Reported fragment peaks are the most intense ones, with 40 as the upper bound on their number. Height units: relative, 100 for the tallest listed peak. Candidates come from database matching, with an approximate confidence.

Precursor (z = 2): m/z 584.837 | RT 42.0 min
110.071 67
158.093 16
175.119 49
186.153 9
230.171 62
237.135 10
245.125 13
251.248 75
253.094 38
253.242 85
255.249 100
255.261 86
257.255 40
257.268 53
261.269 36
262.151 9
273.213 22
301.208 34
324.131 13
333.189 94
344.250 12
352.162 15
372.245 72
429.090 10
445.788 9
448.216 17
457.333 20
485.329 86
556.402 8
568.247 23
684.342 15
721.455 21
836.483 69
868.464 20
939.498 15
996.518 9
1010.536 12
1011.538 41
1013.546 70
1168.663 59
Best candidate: (tmt)-AAIVHDASR
Confidence in the match: confident
Other possibilities: -
Formula: C47[13C]4H86N15[15N]O15
Calculated mass: 1167.6563 Da
Intensity explained: 57%
Bond coverage: 7 of 8
Neutral mass: 1167.659 Da
Order taken from the database: V4-H5
Marked peaks: 333.189 y_3, 485.329 b_3, 372.245 b_2, 836.483 b_6, 110.071 imm H, 230.171 whole tag, 1168.663 precursor, 175.119 y_1, 253.094 int. HD, 301.208 b_1, 568.247 y_5-NH3, 273.213 a_1, 721.455 b_5, 868.464 y_8, 457.333 a_3, 448.216 y_4, 158.093 y_1-NH3, 352.162 int. VHD, 684.342 y_6, 245.125 y_2-NH3, 324.131 int. HDA, 344.250 a_2, 237.135 int. VH, 262.151 y_2

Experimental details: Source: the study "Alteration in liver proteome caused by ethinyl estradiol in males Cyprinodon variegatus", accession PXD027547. The biological source of the sample is Cyprinodon variegatus. Recorded for this sample: run type: fraction series; material: liver; sex: male; TMT mix: 5 ethinyl estradiol 100 ng/L pools and 5 solvent control (DMSO) pools; time: 7 days exposure. The digest was prepared with trypsin. Analysis was carried out on LTQ Orbitrap Elite.